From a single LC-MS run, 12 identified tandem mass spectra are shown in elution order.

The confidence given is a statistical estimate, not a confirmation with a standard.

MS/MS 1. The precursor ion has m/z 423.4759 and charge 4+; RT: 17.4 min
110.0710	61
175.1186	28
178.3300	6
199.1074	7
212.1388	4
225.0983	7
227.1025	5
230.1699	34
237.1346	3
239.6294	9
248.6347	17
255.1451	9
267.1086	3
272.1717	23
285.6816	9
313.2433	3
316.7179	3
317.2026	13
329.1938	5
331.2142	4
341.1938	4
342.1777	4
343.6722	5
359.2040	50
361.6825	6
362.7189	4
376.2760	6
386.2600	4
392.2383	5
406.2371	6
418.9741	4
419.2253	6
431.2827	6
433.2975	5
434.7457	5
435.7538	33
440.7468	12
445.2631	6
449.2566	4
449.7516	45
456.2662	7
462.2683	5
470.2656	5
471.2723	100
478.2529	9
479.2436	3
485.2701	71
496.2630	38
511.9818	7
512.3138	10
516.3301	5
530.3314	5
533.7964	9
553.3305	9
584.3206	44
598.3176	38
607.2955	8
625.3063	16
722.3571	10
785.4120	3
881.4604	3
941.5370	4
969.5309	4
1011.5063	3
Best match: (tmt)-SPRPGSSAPEHSPR, high, 99%
PTMs: a TMT 6/10/11-plex tag on the N-terminus
Cleavages seen: 11 of 13
Protein's organism: Homo sapiens
Ion assignments: 175.1186 = y1 | 272.1717 = y2 | 359.2040 = y3 | 496.2630 = y4 | 248.6347 = y4²⁺ | 625.3063 = y5 | 722.3571 = y6 | 361.6825 = y6²⁺ | 317.2026 = b1 | 285.6816 = b3²⁺ | 362.7189 = b5²⁺ | 406.2371 = b6²⁺ | 449.7516 = b7²⁺ | 969.5309 = b8 | 485.2701 = b8²⁺ | 533.7964 = b9²⁺ | 598.3176 = b10²⁺ | 255.1451 = y2-NH3 | 341.1938 = y3-H2O | 342.1777 = y3-NH3 | 478.2529 = y4-H2O | 239.6294 = y4-H2O²⁺ | 607.2955 = y5-H2O | 553.3305 = b3-NH3 | 881.4604 = b7-NH3 | 440.7468 = b7-H2O²⁺ | 386.2600 = a2 | 941.5370 = a8 | 418.9741 = precursor-H2O⁴⁺ | 199.1074 = int PE-CO | 225.0983 = int HS | 227.1025 = int PE | 267.1086 = int EH | 110.0710 = immonium H | 230.1699 = cleaved tag | 419.2253 = precursor-H2O⁴⁺ M+1

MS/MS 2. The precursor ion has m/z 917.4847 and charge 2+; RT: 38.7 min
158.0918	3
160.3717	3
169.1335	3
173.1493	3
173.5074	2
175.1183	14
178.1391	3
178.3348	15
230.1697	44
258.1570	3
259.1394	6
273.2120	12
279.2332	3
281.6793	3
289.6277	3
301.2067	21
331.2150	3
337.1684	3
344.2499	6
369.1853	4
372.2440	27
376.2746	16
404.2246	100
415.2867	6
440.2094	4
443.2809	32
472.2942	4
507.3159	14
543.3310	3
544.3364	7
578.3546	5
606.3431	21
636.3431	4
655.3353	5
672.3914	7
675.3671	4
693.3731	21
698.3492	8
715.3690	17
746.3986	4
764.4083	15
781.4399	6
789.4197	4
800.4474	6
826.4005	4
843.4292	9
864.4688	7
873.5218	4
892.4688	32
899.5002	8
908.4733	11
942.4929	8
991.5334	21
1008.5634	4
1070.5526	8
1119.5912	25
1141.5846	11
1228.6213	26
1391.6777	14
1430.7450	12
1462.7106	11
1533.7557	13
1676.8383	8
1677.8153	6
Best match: (tmt)-AAAYSAQVQPVDGATR, high, 99%
PTMs: a TMT 6/10/11-plex tag on the N-terminus
Cleavages seen: 11 of 15
Protein's organism: Homo sapiens
Ion assignments: 175.1183 = y1 | 404.2246 = y4 | 715.3690 = y7 | 843.4292 = y8 | 942.4929 = y9 | 1070.5526 = y10 | 1141.5846 = y11 | 1228.6213 = y12 | 1391.6777 = y13 | 1462.7106 = y14 | 1533.7557 = y15 | 301.2067 = b1 | 372.2440 = b2 | 443.2809 = b3 | 606.3431 = b4 | 693.3731 = b5 | 764.4083 = b6 | 892.4688 = b7 | 991.5334 = b8 | 1119.5912 = b9 | 1430.7450 = b12 | 158.0918 = y1-NH3 | 258.1570 = y2-H2O | 259.1394 = y2-NH3 | 698.3492 = y7-NH3 | 826.4005 = y8-NH3 | 675.3671 = b5-H2O | 746.3986 = b6-H2O | 273.2120 = a1 | 344.2499 = a2 | 415.2867 = a3 | 864.4688 = a7 | 908.4733 = precursor-H2O²⁺ | 440.2094 = int QPVD | 230.1697 = cleaved tag

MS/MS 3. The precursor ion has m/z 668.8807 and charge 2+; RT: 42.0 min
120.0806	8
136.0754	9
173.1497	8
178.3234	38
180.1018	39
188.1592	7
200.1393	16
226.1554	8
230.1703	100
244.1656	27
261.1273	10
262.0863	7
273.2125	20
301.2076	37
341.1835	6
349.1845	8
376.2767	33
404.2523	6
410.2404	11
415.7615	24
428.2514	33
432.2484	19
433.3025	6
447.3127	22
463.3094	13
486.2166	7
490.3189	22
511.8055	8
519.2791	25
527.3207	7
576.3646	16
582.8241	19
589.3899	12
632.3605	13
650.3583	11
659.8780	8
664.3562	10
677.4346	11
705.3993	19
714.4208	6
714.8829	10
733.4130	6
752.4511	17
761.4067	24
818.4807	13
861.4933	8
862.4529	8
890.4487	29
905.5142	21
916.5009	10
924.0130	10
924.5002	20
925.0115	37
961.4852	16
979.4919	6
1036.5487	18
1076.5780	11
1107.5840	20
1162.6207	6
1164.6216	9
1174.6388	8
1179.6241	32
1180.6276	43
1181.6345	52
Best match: (tmt)-AMSLEEAK(tmt), high, 99%
PTMs: a TMT 6/10/11-plex tag on the N-terminus and a TMT 6/10/11-plex tag on K8
Cleavages seen: 7 of 7
Ion assignments: 376.2767 = y1 | 447.3127 = y2 | 705.3993 = y4 | 818.4807 = y5 | 905.5142 = y6 | 1036.5487 = y7 | 301.2076 = b1 | 432.2484 = b2 | 519.2791 = b3 | 632.3605 = b4 | 761.4067 = b5 | 890.4487 = b6 | 961.4852 = b7 | 273.2125 = a1 | 404.2523 = a2 | 733.4130 = a5 | 862.4529 = a6 | 659.8780 = precursor-H2O²⁺ | 230.1703 = cleaved tag

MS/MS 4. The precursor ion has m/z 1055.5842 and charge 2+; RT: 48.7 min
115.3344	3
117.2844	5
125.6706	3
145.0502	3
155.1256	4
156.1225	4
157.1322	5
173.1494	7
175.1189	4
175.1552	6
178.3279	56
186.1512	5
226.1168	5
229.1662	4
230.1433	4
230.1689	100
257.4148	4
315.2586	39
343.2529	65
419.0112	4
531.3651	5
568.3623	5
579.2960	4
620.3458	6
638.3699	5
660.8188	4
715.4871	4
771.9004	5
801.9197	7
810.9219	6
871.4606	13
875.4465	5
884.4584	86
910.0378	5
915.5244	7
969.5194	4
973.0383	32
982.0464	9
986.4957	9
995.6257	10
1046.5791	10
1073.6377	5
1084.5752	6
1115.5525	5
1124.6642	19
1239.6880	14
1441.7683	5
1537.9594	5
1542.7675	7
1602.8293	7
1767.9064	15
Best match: (tmt)-LPQTSDDEK(tmt)K(tmt)DF, high, 99%
PTMs: a TMT 6/10/11-plex tag on the N-terminus, a TMT 6/10/11-plex tag on K9 and a TMT 6/10/11-plex tag on K10
Cleavages seen: 9 of 11
Protein's organism: Homo sapiens
Ion assignments: 638.3699 = y3 | 995.6257 = y4 | 1124.6642 = y5 | 1239.6880 = y6 | 620.3458 = y6²⁺ | 1441.7683 = y8 | 771.9004 = y9²⁺ | 1767.9064 = y11 | 884.4584 = y11²⁺ | 343.2529 = b1 | 568.3623 = b3 | 871.4606 = b6 | 986.4957 = b7 | 1115.5525 = b8 | 915.5244 = b10²⁺ | 973.0383 = b11²⁺ | 875.4465 = y11-H2O²⁺ | 315.2586 = a1 | 1046.5791 = precursor-H2O²⁺ | 226.1168 = int PQ | 230.1689 = cleaved tag

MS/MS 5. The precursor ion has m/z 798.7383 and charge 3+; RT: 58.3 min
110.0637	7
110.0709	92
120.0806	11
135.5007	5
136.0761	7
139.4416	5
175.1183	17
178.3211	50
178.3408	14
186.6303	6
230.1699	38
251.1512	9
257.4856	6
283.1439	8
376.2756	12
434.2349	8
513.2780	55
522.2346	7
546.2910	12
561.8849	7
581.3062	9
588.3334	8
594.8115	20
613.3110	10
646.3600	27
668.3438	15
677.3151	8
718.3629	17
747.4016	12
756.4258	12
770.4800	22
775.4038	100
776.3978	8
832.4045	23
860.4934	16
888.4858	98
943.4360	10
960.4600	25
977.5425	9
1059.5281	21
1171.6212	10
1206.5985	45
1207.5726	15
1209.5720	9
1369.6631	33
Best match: (tmt)-VTSEELHYFVQNHFTSAR, high, 99%
PTMs: a TMT 6/10/11-plex tag on the N-terminus
Cleavages seen: 12 of 17
Protein's organism: Homo sapiens
Ion assignments: 175.1183 = y1 | 434.2349 = y4 | 581.3062 = y5 | 718.3629 = y6 | 832.4045 = y7 | 960.4600 = y8 | 1059.5281 = y9 | 1206.5985 = y10 | 1369.6631 = y11 | 646.3600 = b4 | 775.4038 = b5 | 888.4858 = b6 | 513.2780 = b7²⁺ | 594.8115 = b8²⁺ | 668.3438 = b9²⁺ | 943.4360 = y8-NH3 | 860.4934 = a6 | 251.1512 = int LH | 110.0709 = immonium H | 120.0806 = immonium F | 136.0761 = immonium Y | 230.1699 = cleaved tag

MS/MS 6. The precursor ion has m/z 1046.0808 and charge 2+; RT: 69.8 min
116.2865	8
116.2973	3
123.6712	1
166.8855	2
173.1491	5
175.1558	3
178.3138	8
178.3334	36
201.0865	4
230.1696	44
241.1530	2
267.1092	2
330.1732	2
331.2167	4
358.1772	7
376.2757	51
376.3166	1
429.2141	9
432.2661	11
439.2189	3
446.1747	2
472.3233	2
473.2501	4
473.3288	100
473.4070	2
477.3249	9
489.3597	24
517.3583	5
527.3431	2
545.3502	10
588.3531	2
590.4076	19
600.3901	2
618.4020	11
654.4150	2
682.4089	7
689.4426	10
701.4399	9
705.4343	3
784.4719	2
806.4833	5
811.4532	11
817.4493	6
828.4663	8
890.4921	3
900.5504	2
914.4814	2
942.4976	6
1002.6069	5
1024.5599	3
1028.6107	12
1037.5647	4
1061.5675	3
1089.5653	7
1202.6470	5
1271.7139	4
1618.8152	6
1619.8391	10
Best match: (tmt)-TTIHEMFLSTLDPK(tmt), high, 99%
PTMs: a TMT 6/10/11-plex tag on the N-terminus and a TMT 6/10/11-plex tag on K14
Cleavages seen: 12 of 13
Protein's organism: Homo sapiens
Ion assignments: 376.2757 = y1 | 473.3288 = y2 | 588.3531 = y3 | 701.4399 = y4 | 1002.6069 = y7 | 331.2167 = b1 | 432.2661 = b2 | 545.3502 = b3 | 682.4089 = b4 | 811.4532 = b5 | 942.4976 = b6 | 1089.5653 = b7 | 1202.6470 = b8 | 784.4719 = y5-H2O | 527.3431 = b3-H2O | 517.3583 = a3 | 654.4150 = a4 | 1061.5675 = a7 | 1037.5647 = precursor-NH3²⁺ | 267.1092 = int HE | 230.1696 = cleaved tag

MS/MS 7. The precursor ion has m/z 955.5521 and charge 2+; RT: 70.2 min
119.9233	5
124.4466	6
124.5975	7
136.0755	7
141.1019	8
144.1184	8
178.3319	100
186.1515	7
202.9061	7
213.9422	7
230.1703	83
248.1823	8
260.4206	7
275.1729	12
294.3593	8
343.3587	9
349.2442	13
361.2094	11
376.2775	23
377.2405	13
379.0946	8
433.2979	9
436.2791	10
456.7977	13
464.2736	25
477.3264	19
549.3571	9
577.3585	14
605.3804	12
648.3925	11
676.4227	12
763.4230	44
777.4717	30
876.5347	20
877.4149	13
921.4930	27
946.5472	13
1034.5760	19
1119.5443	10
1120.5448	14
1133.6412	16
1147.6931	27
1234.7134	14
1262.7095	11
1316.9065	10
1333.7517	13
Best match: (tmt)-FSLADGTIVTAQTK(tmt), high, 99%
PTMs: a TMT 6/10/11-plex tag on the N-terminus and a TMT 6/10/11-plex tag on K14
Cleavages seen: 12 of 13
Protein's organism: Homo sapiens
Ion assignments: 376.2775 = y1 | 477.3264 = y2 | 605.3804 = y3 | 676.4227 = y4 | 777.4717 = y5 | 876.5347 = y6 | 1147.6931 = y9 | 1262.7095 = y10 | 1333.7517 = y11 | 377.2405 = b1 | 464.2736 = b2 | 577.3585 = b3 | 648.3925 = b4 | 763.4230 = b5 | 921.4930 = b7 | 1034.5760 = b8 | 1133.6412 = b9 | 349.2442 = a1 | 436.2791 = a2 | 549.3571 = a3 | 946.5472 = precursor-H2O²⁺ | 230.1703 = cleaved tag

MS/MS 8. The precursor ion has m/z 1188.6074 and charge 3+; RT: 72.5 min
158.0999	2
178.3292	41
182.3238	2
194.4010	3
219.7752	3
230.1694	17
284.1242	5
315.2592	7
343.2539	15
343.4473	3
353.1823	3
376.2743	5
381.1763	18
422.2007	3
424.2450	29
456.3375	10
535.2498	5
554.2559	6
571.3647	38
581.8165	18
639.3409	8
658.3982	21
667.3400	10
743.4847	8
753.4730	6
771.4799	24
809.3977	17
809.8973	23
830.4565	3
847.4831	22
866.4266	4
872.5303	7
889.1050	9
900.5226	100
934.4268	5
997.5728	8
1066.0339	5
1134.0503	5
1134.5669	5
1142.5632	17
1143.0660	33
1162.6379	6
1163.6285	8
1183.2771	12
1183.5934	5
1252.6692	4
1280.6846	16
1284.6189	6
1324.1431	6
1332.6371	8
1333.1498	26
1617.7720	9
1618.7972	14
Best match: (tmt)-LLDSLEPPGEPGPSTNIPENDTVDGREEK(tmt), fairly high, 90%
PTMs: a TMT 6/10/11-plex tag on the N-terminus and a TMT 6/10/11-plex tag on K29
Cleavages seen: 12 of 28
Protein's organism: Homo sapiens
Ion assignments: 376.2743 = y1 | 847.4831 = y5 | 424.2450 = y5²⁺ | 581.8165 = y8²⁺ | 809.3977 = y12²⁺ | 1142.5632 = y19²⁺ | 1332.6371 = y23²⁺ | 343.2539 = b1 | 456.3375 = b2 | 571.3647 = b3 | 658.3982 = b4 | 771.4799 = b5 | 900.5226 = b6 | 997.5728 = b7 | 1280.6846 = b10 | 830.4565 = y5-NH3 | 1134.0503 = y19-NH3²⁺ | 1324.1431 = y23-NH3²⁺ | 753.4730 = b5-H2O | 315.2592 = a1 | 743.4847 = a5 | 872.5303 = a6 | 284.1242 = int PGE | 381.1763 = int EPPG | 535.2498 = int PPGEPG | 554.2559 = int PGPSTN | 230.1694 = cleaved tag | 809.8973 = y12²⁺ M+1 | 1143.0660 = y19²⁺ M+1

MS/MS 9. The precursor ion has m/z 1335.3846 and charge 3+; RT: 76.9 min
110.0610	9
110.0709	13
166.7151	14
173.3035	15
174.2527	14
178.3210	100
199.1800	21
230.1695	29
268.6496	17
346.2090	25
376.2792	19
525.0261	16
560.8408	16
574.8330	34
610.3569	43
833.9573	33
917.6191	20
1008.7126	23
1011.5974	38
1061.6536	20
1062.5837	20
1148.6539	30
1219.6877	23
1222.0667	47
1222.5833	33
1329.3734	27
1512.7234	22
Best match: (tmt)-LVSQTGPVHAPIFTMSVEVDGNSFEASGPSK(tmt)K(tmt), fairly high, 90%
PTMs: a TMT 6/10/11-plex tag on the N-terminus, a TMT 6/10/11-plex tag on K31 and a TMT 6/10/11-plex tag on K32
Cleavages seen: 8 of 31
Protein's organism: Homo sapiens
Ion assignments: 376.2792 = y1 | 917.6191 = y4 | 1061.6536 = y6 | 833.9573 = y12²⁺ | 1011.5974 = b8 | 1148.6539 = b9 | 574.8330 = b9²⁺ | 1219.6877 = b10 | 610.3569 = b10²⁺ | 1062.5837 = b18²⁺ | 1329.3734 = precursor-H2O³⁺ | 110.0709 = immonium H | 230.1695 = cleaved tag

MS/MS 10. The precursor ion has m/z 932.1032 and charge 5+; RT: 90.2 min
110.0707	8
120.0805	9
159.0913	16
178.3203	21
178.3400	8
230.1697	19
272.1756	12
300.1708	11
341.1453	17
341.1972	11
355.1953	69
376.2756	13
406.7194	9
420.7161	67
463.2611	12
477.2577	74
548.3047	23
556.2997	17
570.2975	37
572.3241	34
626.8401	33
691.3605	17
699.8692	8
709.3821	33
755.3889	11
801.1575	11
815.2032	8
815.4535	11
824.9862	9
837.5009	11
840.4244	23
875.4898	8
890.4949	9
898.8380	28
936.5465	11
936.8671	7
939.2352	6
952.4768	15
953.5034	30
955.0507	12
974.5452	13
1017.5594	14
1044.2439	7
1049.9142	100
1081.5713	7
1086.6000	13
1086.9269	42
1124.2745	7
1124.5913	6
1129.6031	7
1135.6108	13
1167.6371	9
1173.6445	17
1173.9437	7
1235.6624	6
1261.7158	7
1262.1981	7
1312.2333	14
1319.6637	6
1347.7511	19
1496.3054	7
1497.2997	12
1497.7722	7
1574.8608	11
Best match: (tmt)-NIDHMLWLEQPENIATC(cam)IALRPYPK(tmt)EEVGQYLK(tmt), high, 99%
PTMs: a TMT 6/10/11-plex tag on the N-terminus, carbamidomethylation on C17, a TMT 6/10/11-plex tag on K25 and a TMT 6/10/11-plex tag on K33
Cleavages seen: 17 of 32
Protein's organism: Homo sapiens
Ion assignments: 376.2756 = y1 | 837.5009 = y5 | 824.9862 = y10²⁺ | 955.0507 = y12²⁺ | 1261.7158 = y17²⁺ | 1312.2333 = y18²⁺ | 1347.7511 = y19²⁺ | 898.8380 = y19³⁺ | 974.5452 = y21³⁺ | 1017.5594 = y22³⁺ | 1049.9142 = y23³⁺ | 1135.6108 = y25³⁺ | 572.3241 = b3 | 709.3821 = b4 | 355.1953 = b4²⁺ | 840.4244 = b5 | 420.7161 = b5²⁺ | 953.5034 = b6 | 477.2577 = b6²⁺ | 570.2975 = b7²⁺ | 626.8401 = b8²⁺ | 691.3605 = b9²⁺ | 755.3889 = b10²⁺ | 272.1756 = int LW-CO | 300.1708 = int LW | 341.1453 = int PEN | 110.0707 = immonium H | 159.0913 = immonium W | 230.1697 = cleaved tag

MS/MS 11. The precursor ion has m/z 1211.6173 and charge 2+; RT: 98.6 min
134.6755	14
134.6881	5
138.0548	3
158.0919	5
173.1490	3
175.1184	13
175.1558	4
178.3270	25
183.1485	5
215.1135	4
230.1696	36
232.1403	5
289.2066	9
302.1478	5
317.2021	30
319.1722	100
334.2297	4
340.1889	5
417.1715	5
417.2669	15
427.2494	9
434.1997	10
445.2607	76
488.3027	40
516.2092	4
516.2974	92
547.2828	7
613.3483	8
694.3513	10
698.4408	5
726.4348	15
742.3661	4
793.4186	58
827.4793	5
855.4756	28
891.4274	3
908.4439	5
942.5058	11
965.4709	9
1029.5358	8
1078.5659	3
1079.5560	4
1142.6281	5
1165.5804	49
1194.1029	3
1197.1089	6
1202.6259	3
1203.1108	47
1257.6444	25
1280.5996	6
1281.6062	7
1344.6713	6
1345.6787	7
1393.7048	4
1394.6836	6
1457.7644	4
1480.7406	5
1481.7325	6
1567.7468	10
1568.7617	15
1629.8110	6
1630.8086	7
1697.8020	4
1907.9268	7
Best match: (tmt)-SQAPLESSLDSLGDVFLDSGR, high, 99%
PTMs: a TMT 6/10/11-plex tag on the N-terminus
Cleavages seen: 20 of 20
Protein's organism: Homo sapiens
Ion assignments: 175.1184 = y1 | 232.1403 = y2 | 319.1722 = y3 | 434.1997 = y4 | 547.2828 = y5 | 694.3513 = y6 | 793.4186 = y7 | 908.4439 = y8 | 965.4709 = y9 | 1078.5659 = y10 | 1165.5804 = y11 | 1280.5996 = y12 | 1393.7048 = y13 | 1480.7406 = y14 | 1567.7468 = y15 | 317.2021 = b1 | 445.2607 = b2 | 516.2974 = b3 | 613.3483 = b4 | 726.4348 = b5 | 855.4756 = b6 | 942.5058 = b7 | 1029.5358 = b8 | 1142.6281 = b9 | 1257.6444 = b10 | 1344.6713 = b11 | 1457.7644 = b12 | 1629.8110 = b14 | 158.0919 = y1-NH3 | 215.1135 = y2-NH3 | 302.1478 = y3-NH3 | 417.1715 = y4-NH3 | 891.4274 = y8-NH3 | 427.2494 = b2-H2O | 289.2066 = a1 | 417.2669 = a2 | 488.3027 = a3 | 698.4408 = a5 | 827.4793 = a6 | 1202.6259 = precursor-H2O²⁺ | 1203.1108 = precursor-NH3²⁺ | 340.1889 = int PLE | 230.1696 = cleaved tag | 1281.6062 = y12 M+1 | 1345.6787 = b11 M+1 | 1481.7325 = y14 M+1 | 1568.7617 = y15 M+1 | 1630.8086 = b14 M+1

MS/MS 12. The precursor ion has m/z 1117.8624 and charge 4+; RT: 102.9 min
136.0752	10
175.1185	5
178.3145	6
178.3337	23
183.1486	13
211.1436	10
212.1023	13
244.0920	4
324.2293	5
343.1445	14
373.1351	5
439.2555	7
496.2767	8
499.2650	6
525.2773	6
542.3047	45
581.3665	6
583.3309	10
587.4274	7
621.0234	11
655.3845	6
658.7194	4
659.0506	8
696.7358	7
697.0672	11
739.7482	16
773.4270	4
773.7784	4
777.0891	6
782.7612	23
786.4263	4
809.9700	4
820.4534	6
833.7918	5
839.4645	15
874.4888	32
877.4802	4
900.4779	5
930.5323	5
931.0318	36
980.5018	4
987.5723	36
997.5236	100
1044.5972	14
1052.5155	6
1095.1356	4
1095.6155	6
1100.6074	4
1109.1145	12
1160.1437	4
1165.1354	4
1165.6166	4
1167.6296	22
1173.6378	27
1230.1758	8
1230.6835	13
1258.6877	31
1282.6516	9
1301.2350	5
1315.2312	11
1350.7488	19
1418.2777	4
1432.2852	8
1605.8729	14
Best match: (tmt)-K(tmt)PLRYEASTNELINEELGIAYPIIDGIPNMIPQAAR, high, 99%
PTMs: a TMT 6/10/11-plex tag on the N-terminus and a TMT 6/10/11-plex tag on K1
Cleavages seen: 21 of 35
Protein's organism: Homo sapiens
Ion assignments: 175.1185 = y1 | 542.3047 = y5 | 655.3845 = y6 | 786.4263 = y7 | 900.4779 = y8 | 997.5236 = y9 | 499.2650 = y9²⁺ | 1167.6296 = y11 | 1282.6516 = y12 | 1605.8729 = y15 | 587.4274 = b1 | 809.9700 = b10²⁺ | 874.4888 = b11²⁺ | 583.3309 = b11³⁺ | 931.0318 = b12²⁺ | 621.0234 = b12³⁺ | 987.5723 = b13²⁺ | 658.7194 = b13³⁺ | 1044.5972 = b14²⁺ | 696.7358 = b14³⁺ | 1109.1145 = b15²⁺ | 739.7482 = b15³⁺ | 1173.6378 = b16²⁺ | 782.7612 = b16³⁺ | 1230.1758 = b17²⁺ | 820.4534 = b17³⁺ | 1258.6877 = b18²⁺ | 839.4645 = b18³⁺ | 1315.2312 = b19²⁺ | 1350.7488 = b20²⁺ | 1432.2852 = b21²⁺ | 525.2773 = y5-NH3 | 980.5018 = y9-NH3 | 1100.6074 = b15-NH3²⁺ | 1165.1354 = b16-NH3²⁺ | 183.1486 = int PL-CO | 211.1436 = int PL | 212.1023 = int PN | 244.0920 = int NE | 324.2293 = int PII | 343.1445 = int PNM | 373.1351 = int NEE | 439.2555 = int PIID | 496.2767 = int PIIDG | 136.0752 = immonium Y | 659.0506 = b13³⁺ M+1 | 697.0672 = b14³⁺ M+1 | 1230.6835 = b17²⁺ M+1

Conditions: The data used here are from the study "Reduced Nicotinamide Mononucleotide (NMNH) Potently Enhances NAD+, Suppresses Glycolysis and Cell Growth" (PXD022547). Species of origin: Homo sapiens. The study tests whether reduced nicotinamide mononucleotide (NMNH) raises NAD+ and NADH more strongly than NMN and how it affects glycolysis, the TCA cycle and cell growth. Proteomics of human cultured cells treated with NMNH or control used TMT sixplex labelling, so each run holds a mix of conditions, apparently split into HPLC fractions. Sample details: material: cultured cells. The protein sample was treated with trypsin for digestion. Instrument and fragmentation method: Orbitrap Fusion Lumos, HCD.